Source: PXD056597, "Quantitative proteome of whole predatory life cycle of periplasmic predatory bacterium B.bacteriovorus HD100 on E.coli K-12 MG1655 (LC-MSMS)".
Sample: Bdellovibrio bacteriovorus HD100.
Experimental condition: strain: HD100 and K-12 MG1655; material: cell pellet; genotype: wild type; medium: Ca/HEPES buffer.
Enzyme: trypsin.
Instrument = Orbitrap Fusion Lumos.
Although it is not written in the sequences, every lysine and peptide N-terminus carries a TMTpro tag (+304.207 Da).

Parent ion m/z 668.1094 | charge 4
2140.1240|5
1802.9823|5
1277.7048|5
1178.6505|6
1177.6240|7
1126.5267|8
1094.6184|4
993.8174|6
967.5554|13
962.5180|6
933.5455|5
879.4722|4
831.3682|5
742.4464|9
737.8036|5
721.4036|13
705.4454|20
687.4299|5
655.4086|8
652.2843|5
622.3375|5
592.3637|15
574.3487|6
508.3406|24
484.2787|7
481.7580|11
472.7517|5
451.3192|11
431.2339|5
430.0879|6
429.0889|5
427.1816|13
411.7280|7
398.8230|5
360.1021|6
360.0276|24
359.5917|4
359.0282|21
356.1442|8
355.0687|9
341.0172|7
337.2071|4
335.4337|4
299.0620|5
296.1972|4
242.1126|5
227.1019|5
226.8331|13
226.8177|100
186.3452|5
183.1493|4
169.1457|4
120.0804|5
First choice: SLSLLDDEVPEEAPQSFGK
Confidence in the match: 99%
Mods: only the fixed ones | Theoretical neutral mass: 2668.4093 Da | Mass error: -0.3 ppm | Matched intensity: 31% | From protein: Polar flagellar assembly protein FliO (fliO, Q6MI48) | Location: 148-166 | Organism: Bdellovibrio bacteriovorus
Annotated peaks:
2140.1240|5 [none]
1802.9823|5 [none]
1277.7048|5 [none]
1178.6505|6 [none]
1177.6240|7 [b(8)]
1126.5267|8 [none]
1094.6184|4 [none]
993.8174|6 [none]
967.5554|13 [y(6)]
962.5180|6 [none]
933.5455|5 [none]
879.4722|4 [none]
831.3682|5 [none]
742.4464|9 [y(4)]
737.8036|5 [none]
721.4036|13 [none]
705.4454|20 [b(4)]
687.4299|5 [b(4)-H2O]
655.4086|8 [y(3)]
652.2843|5 [none]
622.3375|5 [none]
592.3637|15 [b(3)]
574.3487|6 [b(3)-H2O]
508.3406|24 [y(2)]
484.2787|7 [y(6) 2+]
481.7580|11 [none]
472.7517|5 [none]
451.3192|11 [y(1)]
431.2339|5 [none]
430.0879|6 [none]
429.0889|5 [none]
427.1816|13 [internal-PEEA]
411.7280|7 [none]
398.8230|5 [none]
360.1021|6 [internal-DDE]
360.0276|24 [none]
359.5917|4 [none]
359.0282|21 [none]
356.1442|8 [internal-PEE]
355.0687|9 [none]
341.0172|7 [none]
337.2071|4 [none]
335.4337|4 [none]
299.0620|5 [none]
296.1972|4 [none]
242.1126|5 [none]
227.1019|5 [none]
226.8331|13 [none]
226.8177|100 [none]
186.3452|5 [none]
183.1493|4 [none]
169.1457|4 [none]
120.0804|5 [immonium F]